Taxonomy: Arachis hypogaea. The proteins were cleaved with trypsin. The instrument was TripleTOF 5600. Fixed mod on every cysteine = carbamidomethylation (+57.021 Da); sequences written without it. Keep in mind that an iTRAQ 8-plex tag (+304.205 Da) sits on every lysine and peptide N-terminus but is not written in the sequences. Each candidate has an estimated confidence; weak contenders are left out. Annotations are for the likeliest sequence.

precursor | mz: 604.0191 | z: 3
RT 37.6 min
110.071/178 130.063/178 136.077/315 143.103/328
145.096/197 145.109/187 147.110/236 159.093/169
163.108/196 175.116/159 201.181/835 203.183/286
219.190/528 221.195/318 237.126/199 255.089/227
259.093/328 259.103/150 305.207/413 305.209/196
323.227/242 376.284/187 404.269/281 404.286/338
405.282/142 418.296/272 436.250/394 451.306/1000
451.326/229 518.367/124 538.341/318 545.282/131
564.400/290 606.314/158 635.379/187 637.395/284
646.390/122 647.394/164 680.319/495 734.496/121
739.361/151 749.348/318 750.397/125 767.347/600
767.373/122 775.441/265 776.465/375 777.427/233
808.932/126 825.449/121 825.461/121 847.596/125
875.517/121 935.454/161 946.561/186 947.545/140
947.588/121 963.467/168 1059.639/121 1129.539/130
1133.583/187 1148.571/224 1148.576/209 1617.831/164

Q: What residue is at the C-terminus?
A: Lysine, i.e. K.

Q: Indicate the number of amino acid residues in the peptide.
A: It contains 11 residues.

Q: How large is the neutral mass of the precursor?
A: (m/z − 1.00728) × 3 = 1809.035 Da.

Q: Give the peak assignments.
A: 451.326 y1 +K; 564.400 y2 +L; 734.496 y4 +GL; 847.596 y5 +L; 436.250 b1 +M; 680.319 b3 +ED; 767.347 b4 +S; 963.467 b6 +PV; 1133.583 b8 +LG; 749.348 b4-H2O; 739.361 a4; 305.209 cleaved tag

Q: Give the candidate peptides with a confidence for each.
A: MEDSPVLGLLK [99%]

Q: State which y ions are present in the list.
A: y1, y2, y4 and y5.

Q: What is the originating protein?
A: DEK-C domain-containing protein (Ahy_B10g103671, A0A444X460), residues 129 to 139 (not unique: other genes encoding it, 1).